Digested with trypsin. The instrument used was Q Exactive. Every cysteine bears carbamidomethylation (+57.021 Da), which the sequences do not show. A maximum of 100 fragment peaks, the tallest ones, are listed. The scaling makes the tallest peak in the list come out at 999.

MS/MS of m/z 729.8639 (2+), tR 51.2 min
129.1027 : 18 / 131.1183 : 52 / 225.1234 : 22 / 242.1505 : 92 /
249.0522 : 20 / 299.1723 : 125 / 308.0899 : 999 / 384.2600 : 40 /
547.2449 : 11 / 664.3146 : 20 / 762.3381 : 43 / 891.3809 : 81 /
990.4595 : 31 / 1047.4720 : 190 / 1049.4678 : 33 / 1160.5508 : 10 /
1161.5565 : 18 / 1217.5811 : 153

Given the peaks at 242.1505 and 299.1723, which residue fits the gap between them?
Spacing 57.0218 -> glycine (G), residue mass 57.0215.

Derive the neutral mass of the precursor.
1457.713 Da, which is the difference m/z − 1.00728 multiplied by 2.

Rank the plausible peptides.
LQGIGVENTEENR
Reliability: 0.99

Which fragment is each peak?
225.1234 b2-NH3, 242.1505 b2, 299.1723 b3, 547.2449 y4, 664.3146 y12-H2O++, 762.3381 y6, 891.3809 y7, 990.4595 y8, 1047.4720 y9, 1160.5508 y10, 1217.5811 y11

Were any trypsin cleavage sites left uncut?
None were missed.

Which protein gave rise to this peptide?
Fructose-bisphosphate aldolase (IscW_ISCW011371, B7Q5H9, Ixodes scapularis), residues 44 to 56.